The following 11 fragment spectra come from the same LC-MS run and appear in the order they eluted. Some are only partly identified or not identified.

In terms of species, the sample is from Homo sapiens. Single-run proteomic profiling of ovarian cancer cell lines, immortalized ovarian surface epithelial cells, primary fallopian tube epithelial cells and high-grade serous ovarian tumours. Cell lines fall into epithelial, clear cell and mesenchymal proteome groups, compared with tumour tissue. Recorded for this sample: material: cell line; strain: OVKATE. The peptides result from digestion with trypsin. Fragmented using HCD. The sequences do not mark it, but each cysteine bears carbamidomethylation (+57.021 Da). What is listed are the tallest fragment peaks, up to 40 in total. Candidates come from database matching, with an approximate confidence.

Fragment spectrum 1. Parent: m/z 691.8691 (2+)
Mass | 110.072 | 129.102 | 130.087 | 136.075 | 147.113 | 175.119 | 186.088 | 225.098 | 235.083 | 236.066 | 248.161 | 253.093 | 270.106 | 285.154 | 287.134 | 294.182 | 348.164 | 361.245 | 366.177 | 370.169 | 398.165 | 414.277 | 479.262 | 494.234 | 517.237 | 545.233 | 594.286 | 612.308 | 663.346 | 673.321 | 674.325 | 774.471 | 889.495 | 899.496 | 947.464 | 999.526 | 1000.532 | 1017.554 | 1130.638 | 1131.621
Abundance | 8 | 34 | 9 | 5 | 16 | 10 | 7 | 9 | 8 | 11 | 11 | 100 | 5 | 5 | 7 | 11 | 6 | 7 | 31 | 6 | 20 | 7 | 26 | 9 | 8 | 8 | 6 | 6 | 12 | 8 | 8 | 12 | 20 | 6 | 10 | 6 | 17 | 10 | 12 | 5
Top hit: DHIQN(deam)GKLDLTK (very high)
Assigned peaks:
ion	m/z
y1	147.113
y2	248.161
y3	361.245
y7	774.471
y8	889.495
y9	1017.554
y10	1130.638
b2	253.093
b3	366.177
b4	494.234
y1-18	129.102
y1-17	130.087
y9-17	1000.532
b2-18	235.083
b3-18	348.164
a2	225.098
immonium H	110.072

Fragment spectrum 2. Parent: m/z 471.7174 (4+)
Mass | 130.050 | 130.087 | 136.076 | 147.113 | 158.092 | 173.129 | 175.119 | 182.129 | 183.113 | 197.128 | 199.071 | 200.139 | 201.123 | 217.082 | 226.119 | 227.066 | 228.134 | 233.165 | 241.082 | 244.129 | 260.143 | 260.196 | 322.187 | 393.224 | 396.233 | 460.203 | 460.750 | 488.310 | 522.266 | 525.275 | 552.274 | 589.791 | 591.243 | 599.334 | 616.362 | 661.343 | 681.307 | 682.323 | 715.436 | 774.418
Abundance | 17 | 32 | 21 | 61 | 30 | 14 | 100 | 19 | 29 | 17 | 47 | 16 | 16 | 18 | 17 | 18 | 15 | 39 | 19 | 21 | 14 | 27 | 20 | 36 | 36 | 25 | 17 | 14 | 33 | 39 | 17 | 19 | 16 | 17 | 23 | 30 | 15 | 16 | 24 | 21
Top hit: MKDTDN(deam)EEEIREAFR (very high)
Assigned peaks:
ion	m/z
y1	175.119
y2	322.187
y3	393.224
y4	522.266
y6^2+	396.233
y7^2+	460.750
y8^2+	525.275
y9^2+	589.791
b2	260.143
b5	591.243
y1-17	158.092
y5-17	661.343
y6-17	774.418
KDTD internal	460.203

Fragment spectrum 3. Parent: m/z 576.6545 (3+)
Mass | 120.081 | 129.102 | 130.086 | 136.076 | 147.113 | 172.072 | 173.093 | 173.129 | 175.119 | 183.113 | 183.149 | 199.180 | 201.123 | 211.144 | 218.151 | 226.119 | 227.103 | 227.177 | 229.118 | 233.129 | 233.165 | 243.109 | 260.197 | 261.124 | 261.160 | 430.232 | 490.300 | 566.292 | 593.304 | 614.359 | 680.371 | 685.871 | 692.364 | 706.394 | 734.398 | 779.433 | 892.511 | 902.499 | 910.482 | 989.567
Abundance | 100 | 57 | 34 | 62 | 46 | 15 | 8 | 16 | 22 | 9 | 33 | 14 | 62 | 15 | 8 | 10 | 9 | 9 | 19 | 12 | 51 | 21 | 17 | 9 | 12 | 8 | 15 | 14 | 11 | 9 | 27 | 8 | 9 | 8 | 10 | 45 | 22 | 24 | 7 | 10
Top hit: FLPPENKPLETAMLK (high)
Assigned peaks:
ion	m/z
y1	147.113
y2	260.197
y6	692.364
y8	902.499
y12^2+	685.871
y13^2+	734.398
b2	261.160
y1-18	129.102
y1-17	130.086
b5-18	566.292
a2	233.165
immonium F	120.081

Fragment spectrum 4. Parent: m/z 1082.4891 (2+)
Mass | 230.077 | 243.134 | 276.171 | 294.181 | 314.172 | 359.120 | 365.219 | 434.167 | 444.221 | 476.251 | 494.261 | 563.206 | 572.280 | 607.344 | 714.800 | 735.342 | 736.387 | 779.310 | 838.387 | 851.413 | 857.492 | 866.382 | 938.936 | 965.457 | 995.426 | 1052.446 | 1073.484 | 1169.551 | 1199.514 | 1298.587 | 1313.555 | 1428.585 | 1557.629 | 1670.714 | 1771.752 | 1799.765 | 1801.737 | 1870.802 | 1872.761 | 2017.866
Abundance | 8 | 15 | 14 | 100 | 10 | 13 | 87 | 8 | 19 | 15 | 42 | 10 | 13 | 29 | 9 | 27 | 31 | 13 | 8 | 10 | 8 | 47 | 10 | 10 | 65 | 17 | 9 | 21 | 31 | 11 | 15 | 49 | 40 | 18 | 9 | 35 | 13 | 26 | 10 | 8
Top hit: TADRQYMEGFNDELEAFK (very high)
Assigned peaks:
ion	m/z
y2	294.181
y3	365.219
y4	494.261
y5	607.344
y6	736.387
y7	851.413
y8	965.457
y10	1169.551
y11	1298.587
y15^2+	938.936
b4	444.221
b5	572.280
b6	735.342
b7	866.382
b8	995.426
b9	1052.446
b10	1199.514
b11	1313.555
b12	1428.585
b12^2+	714.800
b13	1557.629
b13^2+	779.310
b14	1670.714
b15	1799.765
b16	1870.802
b17	2017.866
y2-18	276.171
y4-18	476.251
a7	838.387
a15	1771.752
precursor-18^2+	1073.484
ND internal	230.077
EL internal	243.134
LEA internal	314.172
NDE internal	359.120
GFND internal	434.167

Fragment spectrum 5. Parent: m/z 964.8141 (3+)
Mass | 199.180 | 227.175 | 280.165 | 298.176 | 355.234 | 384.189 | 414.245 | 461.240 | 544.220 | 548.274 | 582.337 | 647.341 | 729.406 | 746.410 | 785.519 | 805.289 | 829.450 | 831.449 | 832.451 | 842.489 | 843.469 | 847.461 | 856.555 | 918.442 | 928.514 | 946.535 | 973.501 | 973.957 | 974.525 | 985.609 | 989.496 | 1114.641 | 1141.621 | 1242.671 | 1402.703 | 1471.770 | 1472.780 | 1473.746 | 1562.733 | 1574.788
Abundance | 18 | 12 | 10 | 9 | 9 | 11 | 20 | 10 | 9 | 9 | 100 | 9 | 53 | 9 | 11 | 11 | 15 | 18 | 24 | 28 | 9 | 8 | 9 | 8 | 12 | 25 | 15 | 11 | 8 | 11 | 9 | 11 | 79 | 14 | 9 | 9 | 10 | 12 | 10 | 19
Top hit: LSPSLYSVVPASQCCTPAMLFPAPAAR at M+1 (high); or LSPSLYSVVPASQ(deam)CCTPAMLFPAPAAR (very low)
Assigned peaks for the leading candidate:
ion	m/z
y4	414.245
y6	582.337
y7	729.406
y8	842.489
y11	1141.621
y12	1242.671
y13	1402.703
y14	1562.733
b3	298.176
b8	847.461
b9	946.535
b3-18	280.165
b8-18	829.450
b9-18	928.514
PASQ internal	384.189
PSLY internal	461.240
PASQC internal	544.220
PSLYS internal	548.274
PSLYSV internal	647.341

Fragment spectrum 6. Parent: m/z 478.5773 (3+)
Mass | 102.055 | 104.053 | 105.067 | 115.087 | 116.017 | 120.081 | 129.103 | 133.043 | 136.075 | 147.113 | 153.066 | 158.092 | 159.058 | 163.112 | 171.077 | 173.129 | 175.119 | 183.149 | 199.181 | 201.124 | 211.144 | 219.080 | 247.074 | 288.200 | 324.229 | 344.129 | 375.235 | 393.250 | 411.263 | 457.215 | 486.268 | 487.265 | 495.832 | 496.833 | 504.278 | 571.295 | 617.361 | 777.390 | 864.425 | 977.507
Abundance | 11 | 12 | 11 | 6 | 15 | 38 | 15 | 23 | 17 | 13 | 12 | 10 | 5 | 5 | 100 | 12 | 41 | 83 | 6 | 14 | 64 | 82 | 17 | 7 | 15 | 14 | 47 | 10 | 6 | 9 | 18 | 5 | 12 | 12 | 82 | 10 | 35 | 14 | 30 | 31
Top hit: DMPLLSCLESLR (very high)
Assigned peaks:
ion	m/z
y1	175.119
y2	288.200
y3	375.235
y4	504.278
y5	617.361
y6	777.390
y7	864.425
y8	977.507
b2	247.074
b3	344.129
b4	457.215
y1-17	158.092
y4-18	486.268
a2	219.080
LS-28 internal	173.129
PL-28 internal	183.149
LS internal	201.124
PL internal	211.144
PLL internal	324.229
PLLS internal	411.263
PLLSC internal	571.295
immonium E	102.055
immonium M	104.053
immonium C(cam)	133.043

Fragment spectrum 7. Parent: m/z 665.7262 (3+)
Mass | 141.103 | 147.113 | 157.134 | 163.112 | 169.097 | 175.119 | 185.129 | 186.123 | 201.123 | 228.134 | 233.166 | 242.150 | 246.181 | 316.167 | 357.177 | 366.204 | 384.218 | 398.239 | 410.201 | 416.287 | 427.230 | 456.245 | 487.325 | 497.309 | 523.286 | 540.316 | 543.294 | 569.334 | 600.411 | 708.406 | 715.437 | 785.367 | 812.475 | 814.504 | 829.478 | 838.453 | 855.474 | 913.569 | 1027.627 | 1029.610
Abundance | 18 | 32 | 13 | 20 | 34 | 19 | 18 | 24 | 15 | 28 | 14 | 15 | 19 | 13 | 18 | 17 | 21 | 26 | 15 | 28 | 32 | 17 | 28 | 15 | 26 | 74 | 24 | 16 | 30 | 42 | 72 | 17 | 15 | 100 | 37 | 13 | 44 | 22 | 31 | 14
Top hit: (carb)-PASKIPAFLNVVDIAGLVK (very high)
Assigned peaks:
ion	m/z
y1	147.113
y2	246.181
y4	416.287
y5	487.325
y6	600.411
y7	715.437
y8	814.504
y9	913.569
b4	427.230
b5	540.316
b7	708.406
b8	855.474
b4-17	410.201
b5-17	523.286
b8-17	838.453
PA-28 internal	141.103
IA-28 internal	157.134
PA internal	169.097
IA internal	185.129
LN internal	228.134
IAG internal	242.150
PAF internal	316.167
DIAG internal	357.177
PAFLN internal	543.294

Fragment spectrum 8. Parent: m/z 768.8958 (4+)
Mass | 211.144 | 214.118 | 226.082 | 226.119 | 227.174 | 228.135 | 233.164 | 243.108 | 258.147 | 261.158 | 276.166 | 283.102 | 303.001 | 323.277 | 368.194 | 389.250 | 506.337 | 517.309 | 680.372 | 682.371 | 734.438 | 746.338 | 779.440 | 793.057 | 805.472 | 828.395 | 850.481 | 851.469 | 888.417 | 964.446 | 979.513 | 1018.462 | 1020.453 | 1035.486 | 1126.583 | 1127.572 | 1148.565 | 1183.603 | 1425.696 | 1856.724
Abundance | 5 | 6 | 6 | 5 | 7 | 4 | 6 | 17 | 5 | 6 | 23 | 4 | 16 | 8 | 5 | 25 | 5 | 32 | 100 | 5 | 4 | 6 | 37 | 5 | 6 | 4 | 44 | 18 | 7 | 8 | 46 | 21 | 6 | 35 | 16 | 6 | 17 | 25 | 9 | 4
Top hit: IFNNQEFAALLAQSVNQGFEAVYQLTR at M+1 (high)
Assigned peaks:
ion	m/z
y2	276.166
y3	389.250
y4	517.309
y5	680.372
y6	779.440
y7	850.481
y8	979.513
y9	1126.583
y10	1183.603
y12	1425.696
b2	261.158
b6	746.338
b8	964.446
b9	1035.486
b10	1148.565
b9-17	1018.462
a2	233.164
VN internal	214.118
LL internal	227.174
NQ internal	243.108

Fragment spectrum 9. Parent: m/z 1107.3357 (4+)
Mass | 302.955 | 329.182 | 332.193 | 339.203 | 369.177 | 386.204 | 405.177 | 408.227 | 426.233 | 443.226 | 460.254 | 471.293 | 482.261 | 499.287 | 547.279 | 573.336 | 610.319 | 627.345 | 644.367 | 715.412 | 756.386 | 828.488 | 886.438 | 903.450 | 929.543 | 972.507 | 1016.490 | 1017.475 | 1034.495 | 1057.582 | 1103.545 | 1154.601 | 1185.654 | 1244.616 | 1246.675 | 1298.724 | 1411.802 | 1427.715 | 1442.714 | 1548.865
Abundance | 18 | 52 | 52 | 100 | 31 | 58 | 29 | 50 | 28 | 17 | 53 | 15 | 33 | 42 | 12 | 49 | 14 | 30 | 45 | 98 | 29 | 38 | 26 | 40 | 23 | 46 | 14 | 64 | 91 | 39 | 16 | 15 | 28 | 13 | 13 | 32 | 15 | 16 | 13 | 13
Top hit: TNIGIQEFMPLQSLFTNALLNDIESSHLLQQTIAALQANK at M+1 (moderate); or TNIGIQEFMPLQSLFTNALLN(deam)DIESSHLLQQTIAALQANK (very low)
Assigned peaks for the leading candidate:
ion	m/z
y3	332.193
y4	460.254
y5	573.336
y6	644.367
y7	715.412
y8	828.488
y9	929.543
y10	1057.582
y11	1185.654
y12	1298.724
y13	1411.802
y14	1548.865
b3	329.182
b4	386.204
b5	499.287
b6	627.345
b7	756.386
b8	903.450
b9	1034.495
b11	1244.616
y4-17	443.226
b4-17	369.177
b5-17	482.261
b6-17	610.319
b8-17	886.438
b9-18	1016.490
b9-17	1017.475
b13-17	1442.714
a5	471.293
PLQ internal	339.203
QEF internal	405.177
PLQS internal	426.233

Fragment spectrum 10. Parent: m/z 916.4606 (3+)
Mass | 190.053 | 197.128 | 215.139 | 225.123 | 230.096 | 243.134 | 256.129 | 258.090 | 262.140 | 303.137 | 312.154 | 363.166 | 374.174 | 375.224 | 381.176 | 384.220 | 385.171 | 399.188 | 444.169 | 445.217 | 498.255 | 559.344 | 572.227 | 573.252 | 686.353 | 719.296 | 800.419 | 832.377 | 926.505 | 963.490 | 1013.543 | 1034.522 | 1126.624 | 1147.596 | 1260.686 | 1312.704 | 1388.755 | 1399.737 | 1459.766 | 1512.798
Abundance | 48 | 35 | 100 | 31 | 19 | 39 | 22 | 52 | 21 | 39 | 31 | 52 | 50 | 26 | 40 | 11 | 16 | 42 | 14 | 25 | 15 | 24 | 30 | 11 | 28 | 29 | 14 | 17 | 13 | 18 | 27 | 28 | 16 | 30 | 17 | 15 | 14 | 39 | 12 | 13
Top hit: EISSVPCWQFISWISHMVALLDK at M+1 (low); or EISSVPCWQ(deam)FISWISHMVALLDK (very low)
Assigned peaks for the leading candidate:
ion	m/z
y2	262.140
y3	375.224
y5	559.344
y8	926.505
y9	1013.543
y10	1126.624
y11	1312.704
y12	1399.737
b2	243.134
b2-18	225.123
b3-18	312.154
b4-18	399.188
b5-18	498.255
a2	215.139
VP internal	197.128
PC-28 internal	230.096
PC internal	258.090
PCW internal	444.169
PCWQ internal	572.227
PCWQF internal	719.296
PCWQFI internal	832.377

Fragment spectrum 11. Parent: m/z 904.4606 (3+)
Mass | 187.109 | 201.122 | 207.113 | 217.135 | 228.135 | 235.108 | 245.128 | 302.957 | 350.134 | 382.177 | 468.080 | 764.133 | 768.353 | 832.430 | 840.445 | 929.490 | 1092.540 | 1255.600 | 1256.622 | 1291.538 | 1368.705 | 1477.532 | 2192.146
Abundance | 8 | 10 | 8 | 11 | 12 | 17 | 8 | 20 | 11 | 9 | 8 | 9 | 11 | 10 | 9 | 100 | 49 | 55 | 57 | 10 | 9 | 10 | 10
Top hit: YADLYAASFINLLYYPFSYLFR at M+1 (high)
Assigned peaks:
ion	m/z
y6	832.430
y7	929.490
y8	1092.540
y9	1255.600
y10	1368.705
b2	235.108
b3	350.134
b7	768.353
a2	207.113
PF-28 internal	217.135
IN internal	228.135
PF internal	245.128